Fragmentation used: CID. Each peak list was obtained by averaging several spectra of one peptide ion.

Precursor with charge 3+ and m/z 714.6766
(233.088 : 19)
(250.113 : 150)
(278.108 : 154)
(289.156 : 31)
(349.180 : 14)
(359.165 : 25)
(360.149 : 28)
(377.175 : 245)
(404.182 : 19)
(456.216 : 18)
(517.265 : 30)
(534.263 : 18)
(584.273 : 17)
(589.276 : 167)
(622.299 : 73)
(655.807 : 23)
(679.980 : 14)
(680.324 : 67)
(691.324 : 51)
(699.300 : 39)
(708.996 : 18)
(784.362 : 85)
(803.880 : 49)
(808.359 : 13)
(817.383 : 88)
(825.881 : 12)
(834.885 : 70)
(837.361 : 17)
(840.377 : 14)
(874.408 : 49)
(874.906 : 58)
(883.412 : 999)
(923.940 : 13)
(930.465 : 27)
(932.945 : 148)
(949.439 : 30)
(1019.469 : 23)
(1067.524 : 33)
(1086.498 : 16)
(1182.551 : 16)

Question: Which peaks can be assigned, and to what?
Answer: 289.156 -> y3 +GGR, 404.182 -> y4 +D, 517.265 -> y5 +I, 680.324 -> y6 +Y, 817.383 -> y7 +H, 930.465 -> y8 +I, 1067.524 -> y9 +H, 534.263 -> y9²⁺, 1182.551 -> y10 +D, 655.807 -> y11²⁺ +Q, 691.324 -> y12²⁺ +A, 784.362 -> y13²⁺ +W, 834.885 -> y14²⁺ +T, 883.412 -> y15²⁺ +P, 589.276 -> y15³⁺, 932.945 -> y16²⁺ +V, 622.299 -> y16³⁺, 278.108 -> b2 +NY, 377.175 -> b3 +V, 825.881 -> y14-H2O²⁺, 874.408 -> y15-H2O²⁺, 874.906 -> y15-NH3²⁺, 923.940 -> y16-H2O²⁺, 359.165 -> b3-H2O, 360.149 -> b3-NH3, 456.216 -> b4-H2O, 250.113 -> a2, 349.180 -> a3, 708.996 -> precursor-NH3³⁺, 584.273 -> internal-PTWAQ, 699.300 -> internal-PTWAQD

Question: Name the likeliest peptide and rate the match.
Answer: NYVPTWAQDHIHYIDGGR
How sure: secure